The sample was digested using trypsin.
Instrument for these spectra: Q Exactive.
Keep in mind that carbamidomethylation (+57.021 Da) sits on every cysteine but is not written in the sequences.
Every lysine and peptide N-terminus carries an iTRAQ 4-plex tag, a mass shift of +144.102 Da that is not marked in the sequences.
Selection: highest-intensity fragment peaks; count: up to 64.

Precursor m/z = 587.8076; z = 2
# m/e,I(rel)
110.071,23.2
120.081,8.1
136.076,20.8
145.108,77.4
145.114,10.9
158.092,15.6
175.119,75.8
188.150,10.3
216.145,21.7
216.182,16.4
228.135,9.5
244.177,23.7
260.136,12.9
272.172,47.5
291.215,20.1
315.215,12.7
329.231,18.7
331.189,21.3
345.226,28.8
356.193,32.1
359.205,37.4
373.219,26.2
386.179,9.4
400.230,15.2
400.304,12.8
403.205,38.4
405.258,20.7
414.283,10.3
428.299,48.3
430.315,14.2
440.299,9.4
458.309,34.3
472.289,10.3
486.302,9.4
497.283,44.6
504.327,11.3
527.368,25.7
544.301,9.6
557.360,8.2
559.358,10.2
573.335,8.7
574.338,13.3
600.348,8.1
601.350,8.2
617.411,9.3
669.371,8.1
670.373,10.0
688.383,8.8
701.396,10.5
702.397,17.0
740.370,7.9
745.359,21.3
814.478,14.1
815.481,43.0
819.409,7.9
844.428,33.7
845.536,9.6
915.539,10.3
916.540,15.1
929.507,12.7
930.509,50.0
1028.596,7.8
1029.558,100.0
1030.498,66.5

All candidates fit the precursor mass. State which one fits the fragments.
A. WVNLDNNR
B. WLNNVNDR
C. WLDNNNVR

Answer: A
Matching b and y ions: 6 for A, 3 for B and 3 for C.

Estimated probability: 99%
Peak annotations: cleaved tag at 145.108, y1-NH3 at 158.092, y1 at 175.119, b1 at 331.189, y3-NH3 at 386.179, y3 at 403.205, b3 at 544.301, y6 at 745.359, y7 at 844.428